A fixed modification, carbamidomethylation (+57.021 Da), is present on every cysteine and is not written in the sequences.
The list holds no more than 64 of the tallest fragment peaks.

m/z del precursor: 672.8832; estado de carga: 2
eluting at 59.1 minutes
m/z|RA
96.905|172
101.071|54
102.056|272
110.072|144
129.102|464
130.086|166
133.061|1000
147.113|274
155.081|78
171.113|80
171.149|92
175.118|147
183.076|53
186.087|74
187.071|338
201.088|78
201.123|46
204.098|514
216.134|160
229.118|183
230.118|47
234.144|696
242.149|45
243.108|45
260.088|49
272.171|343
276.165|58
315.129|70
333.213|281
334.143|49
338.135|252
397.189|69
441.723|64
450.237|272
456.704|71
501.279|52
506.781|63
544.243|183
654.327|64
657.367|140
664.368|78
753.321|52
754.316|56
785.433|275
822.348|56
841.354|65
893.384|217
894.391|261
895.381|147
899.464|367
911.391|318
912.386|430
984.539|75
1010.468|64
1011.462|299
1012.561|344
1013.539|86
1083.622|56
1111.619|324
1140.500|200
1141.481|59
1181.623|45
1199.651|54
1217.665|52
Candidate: RTQGTLQNIVSK
Confidence: 99%
Molecular formula: C56H101N19O19
Calculated mass: 1343.7521 Da
Precursor mass error: -0.2 ppm
Intensity explained: 37%
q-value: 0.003
Precursor neutral mass: 1343.752 Da
Order not fixed by the main ion series: R1-L6
Fragment ions: 101.071 -> Imm-Q; 129.102 -> y1-H2O; 130.086 -> y1-NH3; 147.113 -> y1; 216.134 -> y2-H2O; 234.144 -> y2; 333.213 -> y3; 441.723 -> b8-NH3++; 450.237 -> b8++; 506.781 -> b9++; 657.367 -> b6; 664.368 -> parent-NH3++; 785.433 -> b7; 899.464 -> b8; 1012.561 -> b9; 1083.622 -> a10; 1111.619 -> b10; 1181.623 -> b11-NH3

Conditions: Recorded for this sample: organism: cyanobacterial consortium (Candidatus Phormidium alkaliphilum with heterotrophic bacteria); material: cell pellet; treatment: 13C-bicarbonate (2% 13C); setting: stirred photobioreactor, 16:8 h light:dark. Protein digestion was performed with trypsin. Mass spectrometer Q Exactive, fragmentation HCD.